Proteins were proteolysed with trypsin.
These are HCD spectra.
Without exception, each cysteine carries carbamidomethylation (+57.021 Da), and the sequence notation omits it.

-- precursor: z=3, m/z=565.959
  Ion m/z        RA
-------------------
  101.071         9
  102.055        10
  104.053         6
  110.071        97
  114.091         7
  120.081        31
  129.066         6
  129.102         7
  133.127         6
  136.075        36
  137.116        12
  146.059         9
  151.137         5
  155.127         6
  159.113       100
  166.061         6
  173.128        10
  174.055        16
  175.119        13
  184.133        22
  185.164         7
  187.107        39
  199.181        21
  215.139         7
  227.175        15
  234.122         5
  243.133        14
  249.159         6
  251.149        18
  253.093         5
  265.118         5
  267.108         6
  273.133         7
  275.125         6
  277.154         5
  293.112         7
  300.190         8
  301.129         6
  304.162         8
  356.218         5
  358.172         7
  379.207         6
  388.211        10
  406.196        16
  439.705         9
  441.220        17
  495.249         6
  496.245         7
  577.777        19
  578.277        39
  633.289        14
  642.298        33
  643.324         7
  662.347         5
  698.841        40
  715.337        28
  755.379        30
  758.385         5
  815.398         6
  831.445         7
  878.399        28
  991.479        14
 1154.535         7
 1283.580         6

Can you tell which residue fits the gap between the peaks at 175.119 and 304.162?
Peak-to-peak difference 129.043; matches glutamate (E), residue mass 129.043.

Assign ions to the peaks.
| m/z | ion |
|---|---|
| 175.12 | y1 +R |
| 304.16 | y2 +E |
| 441.22 | y3 +H |
| 578.28 | y4 +H |
| 715.34 | y5 +H |
| 358.17 | y5^2 |
| 878.40 | y6 +Y |
| 439.71 | y6^2 |
| 991.48 | y7 +L |
| 496.25 | y7^2 |
| 1154.54 | y8 +Y |
| 577.78 | y8^2 |
| 1283.58 | y9 +E |
| 642.30 | y9^2 |
| 698.84 | y10^2 +L |
| 755.38 | y11^2 +I |
| 187.11 | b2 +SV |
| 300.19 | b3 +I |
| 633.29 | y9-H2O^2 |
| 159.11 | a2 |
| 199.18 | internal IL-CO |
| 215.14 | internal LE-CO |
| 227.18 | internal IL |
| 243.13 | internal LE |
| 249.16 | internal YL-CO |
| 265.12 | internal EY-CO |
| 267.11 | internal HE |
| 273.13 | internal YH-CO |
| 275.13 | internal HH |
| 277.15 | internal YL |
| 293.11 | internal EY |
| 301.13 | internal YH |
| 356.22 | internal ILE |
| 406.20 | internal LEY |
| 102.06 | immonium E |
| 110.07 | immonium H |
| 136.08 | immonium Y |

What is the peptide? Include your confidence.
1. SVILEYLYHHHER	99%

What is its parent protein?
Histone acetyltransferase KAT6B (KAT6B, Q8WYB5), residues 908 to 920.

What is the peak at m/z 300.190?
The ion b3 gives the peak at m/z 300.190; it corresponds to the first 3 residues (SVI), charge 1+.

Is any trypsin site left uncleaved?
None.

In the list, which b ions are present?
b2 and b3.